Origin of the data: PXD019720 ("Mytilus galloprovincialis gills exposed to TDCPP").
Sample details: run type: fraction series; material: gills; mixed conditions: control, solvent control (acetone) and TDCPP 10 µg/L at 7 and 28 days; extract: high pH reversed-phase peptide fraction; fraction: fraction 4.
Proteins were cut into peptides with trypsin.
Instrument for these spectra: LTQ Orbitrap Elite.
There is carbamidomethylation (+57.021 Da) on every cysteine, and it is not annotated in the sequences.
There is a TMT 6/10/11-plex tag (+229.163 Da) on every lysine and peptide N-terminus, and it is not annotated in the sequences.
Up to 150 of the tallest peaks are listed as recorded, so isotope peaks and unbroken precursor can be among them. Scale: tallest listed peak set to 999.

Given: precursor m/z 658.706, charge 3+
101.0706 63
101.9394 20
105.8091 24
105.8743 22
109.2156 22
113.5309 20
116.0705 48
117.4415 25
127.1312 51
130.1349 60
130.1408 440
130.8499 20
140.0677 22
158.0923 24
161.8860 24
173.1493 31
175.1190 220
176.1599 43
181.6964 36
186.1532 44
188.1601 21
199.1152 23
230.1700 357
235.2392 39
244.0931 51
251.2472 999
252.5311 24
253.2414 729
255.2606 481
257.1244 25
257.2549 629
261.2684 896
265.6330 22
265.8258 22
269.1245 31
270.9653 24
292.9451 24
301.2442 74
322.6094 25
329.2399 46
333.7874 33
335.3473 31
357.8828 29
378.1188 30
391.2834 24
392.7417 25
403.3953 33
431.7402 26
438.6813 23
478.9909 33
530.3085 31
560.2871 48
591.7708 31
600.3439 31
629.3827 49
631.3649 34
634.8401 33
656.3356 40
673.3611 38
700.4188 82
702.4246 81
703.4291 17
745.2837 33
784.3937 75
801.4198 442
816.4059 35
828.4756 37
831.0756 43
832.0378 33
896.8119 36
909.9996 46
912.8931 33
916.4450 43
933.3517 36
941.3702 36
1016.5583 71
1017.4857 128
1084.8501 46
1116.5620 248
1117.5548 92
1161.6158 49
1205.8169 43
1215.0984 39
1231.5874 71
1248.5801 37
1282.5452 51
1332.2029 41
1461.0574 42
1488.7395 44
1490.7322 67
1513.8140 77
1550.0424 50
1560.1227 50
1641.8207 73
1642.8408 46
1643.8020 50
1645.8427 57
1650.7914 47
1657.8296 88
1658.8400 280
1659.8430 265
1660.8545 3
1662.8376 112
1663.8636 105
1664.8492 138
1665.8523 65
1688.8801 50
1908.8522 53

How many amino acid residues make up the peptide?
Its length is 13 residues.

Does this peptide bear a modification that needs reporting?
Negative.

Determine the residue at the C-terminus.
Arginine, R.

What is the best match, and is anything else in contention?
VGKDVTDQQLQER (0.99)

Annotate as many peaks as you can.
101.0706 imm. Q; 127.1312 reporter ion; 130.1349 reporter ion; 130.1408 reporter ion; 158.0923 y1-NH3; 175.1190 y1; 230.1700 tag ion; 301.2442 a1; 329.2399 b1; 656.3356 y5-NH3; 673.3611 y5; 784.3937 y6-NH3; 801.4198 y6; 916.4450 y7; 1017.4857 y8; 1116.5620 y9; 1231.5874 y10